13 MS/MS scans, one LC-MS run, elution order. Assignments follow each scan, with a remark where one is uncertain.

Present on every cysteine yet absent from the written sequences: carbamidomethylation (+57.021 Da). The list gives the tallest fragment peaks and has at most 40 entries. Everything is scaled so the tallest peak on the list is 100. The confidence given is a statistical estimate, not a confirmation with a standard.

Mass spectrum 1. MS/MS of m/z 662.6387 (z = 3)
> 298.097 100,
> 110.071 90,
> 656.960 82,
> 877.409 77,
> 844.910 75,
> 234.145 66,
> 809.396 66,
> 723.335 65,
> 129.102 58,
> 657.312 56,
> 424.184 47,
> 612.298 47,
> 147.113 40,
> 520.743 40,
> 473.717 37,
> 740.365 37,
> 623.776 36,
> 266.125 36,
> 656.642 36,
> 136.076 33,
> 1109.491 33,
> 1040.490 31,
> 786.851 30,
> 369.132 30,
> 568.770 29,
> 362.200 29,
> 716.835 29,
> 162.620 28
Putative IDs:
1) CHAGHLNGVYHQGGTYSK, 0.99
PTMs: only the fixed ones
Elemental formula: C85H124N28O26S
Cleavages seen: 9 of 17
Protein match: Fibrinogen gamma chain (Fgg, Q8VCM7)
Position in protein: 364-381
What each peak is:
> 298.097 100 b2,
> 110.071 90 H immonium,
> 656.960 82 precursor-NH3(3+),
> 877.409 77 y8,
> 844.910 75 y16(2+),
> 234.145 66 y2,
> 809.396 66 y15(2+),
> 723.335 65 y7-NH3,
> 129.102 58 y1-H2O,
> 657.312 56 unassigned,
> 424.184 47 b8(2+),
> 612.298 47 y6,
> 147.113 40 y1,
> 520.743 40 y9(2+),
> 473.717 37 b9(2+),
> 740.365 37 y7,
> 623.776 36 b11(2+),
> 266.125 36 HQ internal,
> 656.642 36 precursor-H2O(3+),
> 136.076 33 Y immonium,
> 1109.491 33 b10,
> 1040.490 31 y9,
> 786.851 30 b15-NH3(2+),
> 369.132 30 b3,
> 568.770 29 unassigned,
> 362.200 29 unassigned,
> 716.835 29 unassigned,
> 162.620 28 unassigned

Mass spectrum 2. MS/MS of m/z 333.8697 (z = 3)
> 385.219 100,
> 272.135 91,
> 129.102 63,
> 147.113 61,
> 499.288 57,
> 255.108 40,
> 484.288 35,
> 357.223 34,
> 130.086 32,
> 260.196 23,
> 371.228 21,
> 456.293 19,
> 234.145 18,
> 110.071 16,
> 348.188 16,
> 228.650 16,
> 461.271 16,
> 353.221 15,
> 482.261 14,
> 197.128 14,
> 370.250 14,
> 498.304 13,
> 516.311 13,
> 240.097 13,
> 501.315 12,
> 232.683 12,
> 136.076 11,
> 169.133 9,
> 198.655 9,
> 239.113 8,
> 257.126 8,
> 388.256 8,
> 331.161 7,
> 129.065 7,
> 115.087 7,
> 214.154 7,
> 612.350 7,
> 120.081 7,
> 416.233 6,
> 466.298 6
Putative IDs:
1) DRLVQQLK, 0.99
PTMs: none
Elemental formula: C43H78N14O13
Cleavages seen: 6 of 7
What each peak is:
> 385.219 100 b3,
> 272.135 91 b2,
> 129.102 63 y1-H2O,
> 147.113 61 y1,
> 499.288 57 y4-NH3,
> 255.108 40 b2-NH3,
> 484.288 35 b4,
> 357.223 34 a3,
> 130.086 32 y1-NH3,
> 260.196 23 y2,
> 371.228 21 y3-NH3,
> 456.293 19 a4,
> 234.145 18 unassigned,
> 110.071 16 unassigned,
> 348.188 16 unassigned,
> 228.650 16 unassigned,
> 461.271 16 unassigned,
> 353.221 15 unassigned,
> 482.261 14 unassigned,
> 197.128 14 unassigned,
> 370.250 14 unassigned,
> 498.304 13 y4-H2O,
> 516.311 13 y4,
> 240.097 13 unassigned,
> 501.315 12 unassigned,
> 232.683 12 unassigned,
> 136.076 11 unassigned,
> 169.133 9 unassigned,
> 198.655 9 unassigned,
> 239.113 8 unassigned,
> 257.126 8 QQ internal,
> 388.256 8 y3,
> 331.161 7 unassigned,
> 129.065 7 unassigned,
> 115.087 7 unassigned,
> 214.154 7 unassigned,
> 612.350 7 b5,
> 120.081 7 unassigned,
> 416.233 6 unassigned,
> 466.298 6 unassigned

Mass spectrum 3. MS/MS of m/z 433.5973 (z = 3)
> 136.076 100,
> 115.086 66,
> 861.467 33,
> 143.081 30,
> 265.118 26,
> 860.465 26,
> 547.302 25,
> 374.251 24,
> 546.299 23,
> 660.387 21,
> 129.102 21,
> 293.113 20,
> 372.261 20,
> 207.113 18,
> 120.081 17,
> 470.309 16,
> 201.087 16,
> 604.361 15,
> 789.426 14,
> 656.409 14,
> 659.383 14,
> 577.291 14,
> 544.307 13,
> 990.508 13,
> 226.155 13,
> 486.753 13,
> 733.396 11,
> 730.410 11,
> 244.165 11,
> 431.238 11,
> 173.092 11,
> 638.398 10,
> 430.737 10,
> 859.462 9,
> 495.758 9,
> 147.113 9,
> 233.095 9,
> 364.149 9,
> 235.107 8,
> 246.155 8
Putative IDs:
1) LRSIVSVGDPKK, 0.90
PTMs: none
Elemental formula: C57H103N17O17
Cleavages seen: 6 of 11
What each peak is:
> 136.076 100 unassigned,
> 115.086 66 unassigned,
> 861.467 33 unassigned,
> 143.081 30 unassigned,
> 265.118 26 unassigned,
> 860.465 26 unassigned,
> 547.302 25 unassigned,
> 374.251 24 unassigned,
> 546.299 23 unassigned,
> 660.387 21 unassigned,
> 129.102 21 y1-H2O,
> 293.113 20 unassigned,
> 372.261 20 y3,
> 207.113 18 unassigned,
> 120.081 17 unassigned,
> 470.309 16 b4,
> 201.087 16 unassigned,
> 604.361 15 unassigned,
> 789.426 14 unassigned,
> 656.409 14 b6,
> 659.383 14 unassigned,
> 577.291 14 unassigned,
> 544.307 13 y5,
> 990.508 13 unassigned,
> 226.155 13 unassigned,
> 486.753 13 unassigned,
> 733.396 11 unassigned,
> 730.410 11 y7,
> 244.165 11 unassigned,
> 431.238 11 unassigned,
> 173.092 11 unassigned,
> 638.398 10 b6-H2O,
> 430.737 10 unassigned,
> 859.462 9 unassigned,
> 495.758 9 unassigned,
> 147.113 9 y1,
> 233.095 9 unassigned,
> 364.149 9 unassigned,
> 235.107 8 unassigned,
> 246.155 8 unassigned

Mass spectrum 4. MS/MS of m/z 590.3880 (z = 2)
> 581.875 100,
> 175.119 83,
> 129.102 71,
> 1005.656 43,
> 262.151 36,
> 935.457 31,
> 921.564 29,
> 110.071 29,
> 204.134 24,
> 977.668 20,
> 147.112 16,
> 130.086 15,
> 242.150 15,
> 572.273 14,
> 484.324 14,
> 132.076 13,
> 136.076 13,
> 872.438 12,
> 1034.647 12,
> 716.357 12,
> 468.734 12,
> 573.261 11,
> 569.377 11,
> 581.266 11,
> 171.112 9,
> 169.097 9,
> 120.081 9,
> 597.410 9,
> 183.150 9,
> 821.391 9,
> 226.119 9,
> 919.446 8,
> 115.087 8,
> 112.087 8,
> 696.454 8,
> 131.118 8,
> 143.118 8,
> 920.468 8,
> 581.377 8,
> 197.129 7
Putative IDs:
1) KLANRIPIVR, 0.90
PTMs: none
Elemental formula: C53H98N18O12
Cleavages seen: 3 of 9
Protein match: Sodium-driven chloride bicarbonate exchanger (Slc4a10, Q5DTL9)
Position in protein: 228-237
What each peak is:
> 581.875 100 precursor-NH3(2+),
> 175.119 83 y1,
> 129.102 71 unassigned,
> 1005.656 43 b9,
> 262.151 36 unassigned,
> 935.457 31 unassigned,
> 921.564 29 y8-NH3,
> 110.071 29 unassigned,
> 204.134 24 unassigned,
> 977.668 20 a9,
> 147.112 16 unassigned,
> 130.086 15 unassigned,
> 242.150 15 unassigned,
> 572.273 14 unassigned,
> 484.324 14 y4,
> 132.076 13 unassigned,
> 136.076 13 unassigned,
> 872.438 12 unassigned,
> 1034.647 12 y9-NH3,
> 716.357 12 unassigned,
> 468.734 12 unassigned,
> 573.261 11 unassigned,
> 569.377 11 unassigned,
> 581.266 11 unassigned,
> 171.112 9 unassigned,
> 169.097 9 unassigned,
> 120.081 9 unassigned,
> 597.410 9 y5,
> 183.150 9 unassigned,
> 821.391 9 unassigned,
> 226.119 9 unassigned,
> 919.446 8 unassigned,
> 115.087 8 unassigned,
> 112.087 8 R-NH3 immonium,
> 696.454 8 b6,
> 131.118 8 unassigned,
> 143.118 8 unassigned,
> 920.468 8 unassigned,
> 581.377 8 precursor-H2O(2+),
> 197.129 7 unassigned

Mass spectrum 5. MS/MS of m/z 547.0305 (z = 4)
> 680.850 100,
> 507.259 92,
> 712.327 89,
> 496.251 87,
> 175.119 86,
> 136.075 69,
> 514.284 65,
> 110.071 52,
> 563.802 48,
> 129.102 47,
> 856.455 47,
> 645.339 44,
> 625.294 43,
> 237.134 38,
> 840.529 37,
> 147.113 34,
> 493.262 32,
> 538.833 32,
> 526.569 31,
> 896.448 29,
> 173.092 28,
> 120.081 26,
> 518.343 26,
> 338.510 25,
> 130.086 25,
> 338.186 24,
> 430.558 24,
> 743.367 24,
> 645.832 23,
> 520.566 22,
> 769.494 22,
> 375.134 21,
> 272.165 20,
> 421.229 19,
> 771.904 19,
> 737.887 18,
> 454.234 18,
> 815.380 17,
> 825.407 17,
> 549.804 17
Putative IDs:
1) KRHEMPPHIYAISESAYR, 0.99
PTMs: none
Elemental formula: C97H149N29O27S
Cleavages seen: 9 of 17
What each peak is:
> 680.850 100 b11(2+),
> 507.259 92 b8(2+),
> 712.327 89 y6,
> 496.251 87 y4,
> 175.119 86 y1,
> 136.075 69 Y immonium,
> 514.284 65 unassigned,
> 110.071 52 H immonium,
> 563.802 48 b9(2+),
> 129.102 47 unassigned,
> 856.455 47 unassigned,
> 645.339 44 b10(2+),
> 625.294 43 y5,
> 237.134 38 unassigned,
> 840.529 37 unassigned,
> 147.113 34 unassigned,
> 493.262 32 unassigned,
> 538.833 32 unassigned,
> 526.569 31 unassigned,
> 896.448 29 y8,
> 173.092 28 unassigned,
> 120.081 26 unassigned,
> 518.343 26 unassigned,
> 338.510 25 b8(3+),
> 130.086 25 unassigned,
> 338.186 24 y2,
> 430.558 24 b10(3+),
> 743.367 24 unassigned,
> 645.832 23 unassigned,
> 520.566 22 unassigned,
> 769.494 22 unassigned,
> 375.134 21 unassigned,
> 272.165 20 unassigned,
> 421.229 19 unassigned,
> 771.904 19 b13-H2O(2+),
> 737.887 18 unassigned,
> 454.234 18 b11(3+),
> 815.380 17 unassigned,
> 825.407 17 y7,
> 549.804 17 unassigned

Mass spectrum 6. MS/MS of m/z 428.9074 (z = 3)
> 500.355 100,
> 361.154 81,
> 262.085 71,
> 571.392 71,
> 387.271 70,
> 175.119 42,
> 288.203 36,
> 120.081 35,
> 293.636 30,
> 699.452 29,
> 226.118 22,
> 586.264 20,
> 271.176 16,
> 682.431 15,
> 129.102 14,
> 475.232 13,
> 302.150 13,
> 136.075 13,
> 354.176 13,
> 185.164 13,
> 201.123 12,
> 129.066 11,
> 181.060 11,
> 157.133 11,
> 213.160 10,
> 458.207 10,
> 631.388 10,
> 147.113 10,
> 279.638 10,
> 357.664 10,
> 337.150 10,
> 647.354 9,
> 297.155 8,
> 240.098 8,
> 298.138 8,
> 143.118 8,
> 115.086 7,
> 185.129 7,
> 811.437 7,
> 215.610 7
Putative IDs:
1) NM[Oxidation]VPQQALVIR, 0.99
PTMs: oxidation on M2
Elemental formula: C55H97N17O16S
Cleavages seen: 9 of 10
What each peak is:
> 500.355 100 y4,
> 361.154 81 b3,
> 262.085 71 b2,
> 571.392 71 y5,
> 387.271 70 y3,
> 175.119 42 y1,
> 288.203 36 y2,
> 120.081 35 unassigned,
> 293.636 30 unassigned,
> 699.452 29 y6,
> 226.118 22 PQ internal,
> 586.264 20 b5,
> 271.176 16 y2-NH3,
> 682.431 15 y6-NH3,
> 129.102 14 unassigned,
> 475.232 13 unassigned,
> 302.150 13 unassigned,
> 136.075 13 unassigned,
> 354.176 13 PQQ internal,
> 185.164 13 LV-CO internal,
> 201.123 12 unassigned,
> 129.066 11 unassigned,
> 181.060 11 unassigned,
> 157.133 11 AL-CO internal,
> 213.160 10 LV internal,
> 458.207 10 b4,
> 631.388 10 unassigned,
> 147.113 10 unassigned,
> 279.638 10 unassigned,
> 357.664 10 unassigned,
> 337.150 10 unassigned,
> 647.354 9 unassigned,
> 297.155 8 b3-CH4SO,
> 240.098 8 unassigned,
> 298.138 8 unassigned,
> 143.118 8 unassigned,
> 115.086 7 unassigned,
> 185.129 7 AL internal,
> 811.437 7 unassigned,
> 215.610 7 unassigned

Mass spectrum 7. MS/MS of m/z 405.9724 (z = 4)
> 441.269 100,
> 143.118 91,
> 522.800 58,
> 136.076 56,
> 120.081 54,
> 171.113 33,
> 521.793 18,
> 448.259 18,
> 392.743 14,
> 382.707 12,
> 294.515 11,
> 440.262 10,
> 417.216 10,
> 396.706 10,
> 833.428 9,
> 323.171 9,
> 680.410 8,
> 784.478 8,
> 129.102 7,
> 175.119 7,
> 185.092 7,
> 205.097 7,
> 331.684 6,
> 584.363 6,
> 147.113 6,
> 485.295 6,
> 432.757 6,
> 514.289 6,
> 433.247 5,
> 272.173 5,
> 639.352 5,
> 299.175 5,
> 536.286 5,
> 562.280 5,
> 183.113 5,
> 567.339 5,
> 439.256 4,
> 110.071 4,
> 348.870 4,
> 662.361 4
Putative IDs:
1) HRPEALELLEAQSK, 0.90
PTMs: none
Elemental formula: C70H117N21O23
Cleavages seen: 4 of 13
What each peak is:
> 441.269 100 unassigned,
> 143.118 91 unassigned,
> 522.800 58 unassigned,
> 136.076 56 unassigned,
> 120.081 54 unassigned,
> 171.113 33 unassigned,
> 521.793 18 b9-NH3(2+),
> 448.259 18 unassigned,
> 392.743 14 unassigned,
> 382.707 12 unassigned,
> 294.515 11 unassigned,
> 440.262 10 unassigned,
> 417.216 10 b7(2+),
> 396.706 10 unassigned,
> 833.428 9 b7,
> 323.171 9 unassigned,
> 680.410 8 unassigned,
> 784.478 8 unassigned,
> 129.102 7 y1-H2O,
> 175.119 7 unassigned,
> 185.092 7 unassigned,
> 205.097 7 unassigned,
> 331.684 6 unassigned,
> 584.363 6 unassigned,
> 147.113 6 y1,
> 485.295 6 unassigned,
> 432.757 6 unassigned,
> 514.289 6 unassigned,
> 433.247 5 y4,
> 272.173 5 unassigned,
> 639.352 5 unassigned,
> 299.175 5 unassigned,
> 536.286 5 unassigned,
> 562.280 5 y5,
> 183.113 5 unassigned,
> 567.339 5 unassigned,
> 439.256 4 unassigned,
> 110.071 4 H immonium,
> 348.870 4 unassigned,
> 662.361 4 unassigned

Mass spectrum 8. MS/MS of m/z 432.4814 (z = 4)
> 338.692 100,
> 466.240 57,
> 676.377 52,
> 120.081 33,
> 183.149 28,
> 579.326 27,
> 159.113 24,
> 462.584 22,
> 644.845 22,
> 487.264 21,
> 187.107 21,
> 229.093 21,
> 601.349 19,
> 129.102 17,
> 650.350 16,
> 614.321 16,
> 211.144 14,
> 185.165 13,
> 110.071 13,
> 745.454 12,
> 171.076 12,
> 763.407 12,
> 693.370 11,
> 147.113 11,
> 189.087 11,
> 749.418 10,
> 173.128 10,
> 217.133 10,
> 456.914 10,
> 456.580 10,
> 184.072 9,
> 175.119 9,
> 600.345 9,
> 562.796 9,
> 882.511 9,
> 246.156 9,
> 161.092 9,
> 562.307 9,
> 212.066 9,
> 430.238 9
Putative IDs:
1) NNIPFQMHTVELRK, 0.90
PTMs: none
Elemental formula: C76H123N23O21S
Cleavages seen: 6 of 13
Protein match: Glutathione S-transferase theta-1 (Gstt1, Q64471)
Position in protein: 24-37
What each peak is:
> 338.692 100 unassigned,
> 466.240 57 unassigned,
> 676.377 52 unassigned,
> 120.081 33 F immonium,
> 183.149 28 unassigned,
> 579.326 27 unassigned,
> 159.113 24 unassigned,
> 462.584 22 y11(3+),
> 644.845 22 y10(2+),
> 487.264 21 unassigned,
> 187.107 21 unassigned,
> 229.093 21 b2,
> 601.349 19 unassigned,
> 129.102 17 y1-H2O,
> 650.350 16 unassigned,
> 614.321 16 unassigned,
> 211.144 14 unassigned,
> 185.165 13 unassigned,
> 110.071 13 H immonium,
> 745.454 12 y6,
> 171.076 12 unassigned,
> 763.407 12 unassigned,
> 693.370 11 y11(2+),
> 147.113 11 y1,
> 189.087 11 unassigned,
> 749.418 10 unassigned,
> 173.128 10 unassigned,
> 217.133 10 unassigned,
> 456.914 10 unassigned,
> 456.580 10 unassigned,
> 184.072 9 unassigned,
> 175.119 9 unassigned,
> 600.345 9 unassigned,
> 562.796 9 y9-NH3(2+),
> 882.511 9 y7,
> 246.156 9 unassigned,
> 161.092 9 unassigned,
> 562.307 9 y9-H2O(2+),
> 212.066 9 b2-NH3,
> 430.238 9 unassigned

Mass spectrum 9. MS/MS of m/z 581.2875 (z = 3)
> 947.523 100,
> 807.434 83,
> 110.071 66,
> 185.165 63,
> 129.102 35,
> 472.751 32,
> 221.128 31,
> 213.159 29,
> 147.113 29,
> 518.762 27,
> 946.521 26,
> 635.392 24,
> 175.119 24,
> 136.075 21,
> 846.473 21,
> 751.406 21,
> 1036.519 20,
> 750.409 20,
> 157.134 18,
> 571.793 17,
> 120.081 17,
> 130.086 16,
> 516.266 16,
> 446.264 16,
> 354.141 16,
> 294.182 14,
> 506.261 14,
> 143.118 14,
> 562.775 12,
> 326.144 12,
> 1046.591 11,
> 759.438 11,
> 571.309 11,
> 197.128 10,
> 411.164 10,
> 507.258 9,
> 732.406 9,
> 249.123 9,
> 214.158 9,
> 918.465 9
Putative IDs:
1) TFSLDAAPADHSLGPSR, 0.60
2) SRQGSTQGRLDDFFK, 0.10
More than one peptide fits the precursor and some of the fragments.
What each peak is under the best match:
> 947.523 100 unassigned,
> 807.434 83 unassigned,
> 110.071 66 H immonium,
> 185.165 63 unassigned,
> 129.102 35 unassigned,
> 472.751 32 unassigned,
> 221.128 31 a2,
> 213.159 29 unassigned,
> 147.113 29 unassigned,
> 518.762 27 y10(2+),
> 946.521 26 unassigned,
> 635.392 24 unassigned,
> 175.119 24 y1,
> 136.075 21 unassigned,
> 846.473 21 unassigned,
> 751.406 21 unassigned,
> 1036.519 20 y10,
> 750.409 20 unassigned,
> 157.134 18 unassigned,
> 571.793 17 unassigned,
> 120.081 17 F immonium,
> 130.086 16 unassigned,
> 516.266 16 unassigned,
> 446.264 16 unassigned,
> 354.141 16 unassigned,
> 294.182 14 unassigned,
> 506.261 14 unassigned,
> 143.118 14 unassigned,
> 562.775 12 unassigned,
> 326.144 12 unassigned,
> 1046.591 11 unassigned,
> 759.438 11 unassigned,
> 571.309 11 unassigned,
> 197.128 10 unassigned,
> 411.164 10 ADHS internal,
> 507.258 9 unassigned,
> 732.406 9 unassigned,
> 249.123 9 b2,
> 214.158 9 unassigned,
> 918.465 9 unassigned

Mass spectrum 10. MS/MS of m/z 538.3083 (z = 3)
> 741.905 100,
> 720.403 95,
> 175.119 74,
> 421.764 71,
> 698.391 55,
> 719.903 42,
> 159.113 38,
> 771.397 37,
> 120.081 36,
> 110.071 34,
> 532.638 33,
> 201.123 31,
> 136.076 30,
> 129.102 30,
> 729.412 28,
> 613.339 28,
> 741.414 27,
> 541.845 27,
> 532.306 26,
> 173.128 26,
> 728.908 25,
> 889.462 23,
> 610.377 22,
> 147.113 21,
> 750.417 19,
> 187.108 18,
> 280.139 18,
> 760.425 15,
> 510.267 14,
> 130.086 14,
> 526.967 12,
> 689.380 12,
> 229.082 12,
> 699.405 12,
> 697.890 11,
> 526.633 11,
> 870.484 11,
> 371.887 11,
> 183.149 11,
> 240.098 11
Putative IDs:
1) LSGLERDVLAIRDR, 0.90
PTMs: none
Elemental formula: C68H121N23O22
Cleavages seen: 4 of 13
Protein match: Spectrin beta chain, erythrocytic (Sptb, P15508)
Position in protein: 989-1002
What each peak is:
> 741.905 100 y13-NH3(2+),
> 720.403 95 unassigned,
> 175.119 74 y1,
> 421.764 71 y7(2+),
> 698.391 55 y12-NH3(2+),
> 719.903 42 b13(2+),
> 159.113 38 unassigned,
> 771.397 37 b7,
> 120.081 36 unassigned,
> 110.071 34 unassigned,
> 532.638 33 precursor-NH3(3+),
> 201.123 31 b2,
> 136.076 30 unassigned,
> 129.102 30 unassigned,
> 729.412 28 unassigned,
> 613.339 28 y5-NH3,
> 741.414 27 y13-H2O(2+),
> 541.845 27 unassigned,
> 532.306 26 precursor-H2O(3+),
> 173.128 26 a2,
> 728.908 25 unassigned,
> 889.462 23 unassigned,
> 610.377 22 unassigned,
> 147.113 21 unassigned,
> 750.417 19 y13(2+),
> 187.108 18 unassigned,
> 280.139 18 unassigned,
> 760.425 15 unassigned,
> 510.267 14 unassigned,
> 130.086 14 unassigned,
> 526.967 12 unassigned,
> 689.380 12 unassigned,
> 229.082 12 unassigned,
> 699.405 12 unassigned,
> 697.890 11 y12-H2O(2+),
> 526.633 11 unassigned,
> 870.484 11 unassigned,
> 371.887 11 unassigned,
> 183.149 11 unassigned,
> 240.098 11 unassigned

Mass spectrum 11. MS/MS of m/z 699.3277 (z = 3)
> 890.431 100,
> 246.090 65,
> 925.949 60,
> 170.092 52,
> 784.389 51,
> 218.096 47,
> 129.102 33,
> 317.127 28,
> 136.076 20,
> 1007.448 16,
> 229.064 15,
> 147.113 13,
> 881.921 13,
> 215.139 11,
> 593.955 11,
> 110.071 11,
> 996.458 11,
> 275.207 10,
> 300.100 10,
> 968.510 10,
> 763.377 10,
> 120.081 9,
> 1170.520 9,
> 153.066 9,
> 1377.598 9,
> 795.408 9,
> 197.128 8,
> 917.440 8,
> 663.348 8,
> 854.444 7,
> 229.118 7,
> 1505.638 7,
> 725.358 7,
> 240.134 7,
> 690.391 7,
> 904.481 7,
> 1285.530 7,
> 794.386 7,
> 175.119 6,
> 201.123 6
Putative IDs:
1) NMAPDLRQDFNMMEQKK, 0.99
PTMs: none
Elemental formula: C87H142N26O28S3
Cleavages seen: 8 of 16
What each peak is:
> 890.431 100 y14(2+),
> 246.090 65 b2,
> 925.949 60 y15(2+),
> 170.092 52 unassigned,
> 784.389 51 y12(2+),
> 218.096 47 a2,
> 129.102 33 y1-H2O,
> 317.127 28 b3,
> 136.076 20 unassigned,
> 1007.448 16 unassigned,
> 229.064 15 b2-NH3,
> 147.113 13 y1,
> 881.921 13 y14-NH3(2+),
> 215.139 11 unassigned,
> 593.955 11 y14(3+),
> 110.071 11 unassigned,
> 996.458 11 unassigned,
> 275.207 10 y2,
> 300.100 10 b3-NH3,
> 968.510 10 unassigned,
> 763.377 10 unassigned,
> 120.081 9 F immonium,
> 1170.520 9 y9,
> 153.066 9 unassigned,
> 1377.598 9 unassigned,
> 795.408 9 unassigned,
> 197.128 8 unassigned,
> 917.440 8 y15-NH3(2+),
> 663.348 8 y5,
> 854.444 7 unassigned,
> 229.118 7 DL internal,
> 1505.638 7 unassigned,
> 725.358 7 PDLRQD internal,
> 240.134 7 unassigned,
> 690.391 7 unassigned,
> 904.481 7 unassigned,
> 1285.530 7 unassigned,
> 794.386 7 y6,
> 175.119 6 unassigned,
> 201.123 6 DL-CO internal

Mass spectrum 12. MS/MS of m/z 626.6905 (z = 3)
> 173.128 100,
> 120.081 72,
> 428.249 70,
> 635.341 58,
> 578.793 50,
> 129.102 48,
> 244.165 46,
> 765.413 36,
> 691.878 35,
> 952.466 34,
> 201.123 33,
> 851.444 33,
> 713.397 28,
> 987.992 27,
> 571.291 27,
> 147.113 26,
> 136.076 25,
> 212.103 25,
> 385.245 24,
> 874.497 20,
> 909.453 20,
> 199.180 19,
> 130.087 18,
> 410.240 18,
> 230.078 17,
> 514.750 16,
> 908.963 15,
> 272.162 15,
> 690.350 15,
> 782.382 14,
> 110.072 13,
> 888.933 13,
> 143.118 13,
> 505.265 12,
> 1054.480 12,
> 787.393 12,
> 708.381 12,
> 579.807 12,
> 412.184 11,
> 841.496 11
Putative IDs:
1) RQTVLDKYELLLQMK, 0.90
PTMs: none
Elemental formula: C84H144N22O24S
Cleavages seen: 4 of 14
Protein match: Vacuolar protein sorting-associated protein 37A (Vps37a, Q8CHS8)
Position in protein: 294-308
What each peak is:
> 173.128 100 unassigned,
> 120.081 72 unassigned,
> 428.249 70 unassigned,
> 635.341 58 unassigned,
> 578.793 50 unassigned,
> 129.102 48 y1-H2O,
> 244.165 46 unassigned,
> 765.413 36 unassigned,
> 691.878 35 unassigned,
> 952.466 34 unassigned,
> 201.123 33 unassigned,
> 851.444 33 unassigned,
> 713.397 28 b6,
> 987.992 27 unassigned,
> 571.291 27 unassigned,
> 147.113 26 y1,
> 136.076 25 Y immonium,
> 212.103 25 unassigned,
> 385.245 24 unassigned,
> 874.497 20 y7,
> 909.453 20 unassigned,
> 199.180 19 unassigned,
> 130.087 18 y1-NH3,
> 410.240 18 unassigned,
> 230.078 17 unassigned,
> 514.750 16 unassigned,
> 908.963 15 unassigned,
> 272.162 15 unassigned,
> 690.350 15 unassigned,
> 782.382 14 unassigned,
> 110.072 13 unassigned,
> 888.933 13 unassigned,
> 143.118 13 unassigned,
> 505.265 12 unassigned,
> 1054.480 12 unassigned,
> 787.393 12 unassigned,
> 708.381 12 unassigned,
> 579.807 12 unassigned,
> 412.184 11 unassigned,
> 841.496 11 b7

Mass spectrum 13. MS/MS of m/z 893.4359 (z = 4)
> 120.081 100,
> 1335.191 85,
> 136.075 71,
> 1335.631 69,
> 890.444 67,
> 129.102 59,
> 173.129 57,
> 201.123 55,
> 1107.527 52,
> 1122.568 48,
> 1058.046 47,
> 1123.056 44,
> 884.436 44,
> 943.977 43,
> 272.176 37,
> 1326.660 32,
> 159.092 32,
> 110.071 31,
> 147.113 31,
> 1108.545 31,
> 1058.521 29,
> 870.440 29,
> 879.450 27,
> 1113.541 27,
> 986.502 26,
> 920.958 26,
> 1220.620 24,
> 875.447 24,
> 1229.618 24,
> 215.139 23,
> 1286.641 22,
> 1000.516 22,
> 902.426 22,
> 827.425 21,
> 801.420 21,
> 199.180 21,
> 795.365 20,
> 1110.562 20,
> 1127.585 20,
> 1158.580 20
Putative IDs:
1) WLDQMDIPNTLEDLEVVQHRFDILDQEMK, 0.90
PTMs: none
Elemental formula: C157H244N40O51S2
Cleavages seen: 9 of 28
Protein match: Spectrin beta chain, erythrocytic (Sptb, P15508)
Position in protein: 862-890
What each peak is:
> 120.081 100 F immonium,
> 1335.191 85 y22(2+),
> 136.075 71 unassigned,
> 1335.631 69 unassigned,
> 890.444 67 y22(3+),
> 129.102 59 y1-H2O,
> 173.129 57 unassigned,
> 201.123 55 unassigned,
> 1107.527 52 unassigned,
> 1122.568 48 y18(2+),
> 1058.046 47 y17(2+),
> 1123.056 44 unassigned,
> 884.436 44 unassigned,
> 943.977 43 y15(2+),
> 272.176 37 a2,
> 1326.660 32 y22-NH3(2+),
> 159.092 32 W immonium,
> 110.071 31 H immonium,
> 147.113 31 y1,
> 1108.545 31 unassigned,
> 1058.521 29 unassigned,
> 870.440 29 y14-H2O(2+),
> 879.450 27 y14(2+),
> 1113.541 27 y18-H2O(2+),
> 986.502 26 unassigned,
> 920.958 26 unassigned,
> 1220.620 24 y20-H2O(2+),
> 875.447 24 unassigned,
> 1229.618 24 y20(2+),
> 215.139 23 TL internal,
> 1286.641 22 y21(2+),
> 1000.516 22 y16(2+),
> 902.426 22 b7,
> 827.425 21 unassigned,
> 801.420 21 unassigned,
> 199.180 21 unassigned,
> 795.365 20 unassigned,
> 1110.562 20 unassigned,
> 1127.585 20 unassigned,
> 1158.580 20 unassigned

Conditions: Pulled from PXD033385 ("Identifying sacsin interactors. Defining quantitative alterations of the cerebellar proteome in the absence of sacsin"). Species in the dataset: Homo sapiens and Mus musculus. Mouse cerebellum lysed in 8 M urea, in-solution trypsin digestion, label-free nLC-ESI-MS/MS on Orbitrap Exploris 480; sacsin immunoprecipitation eluates from differentiated SH-SY5Y cells analysed on Q Exactive HF. Sample details: strain: C57BL/6; material: cerebellum; genotype: wild type; extract: whole tissue lysate (8 M urea); method: Orbitrap Exploris 480. The protein sample was treated with trypsin for digestion. Note that fragmentation was by HCD.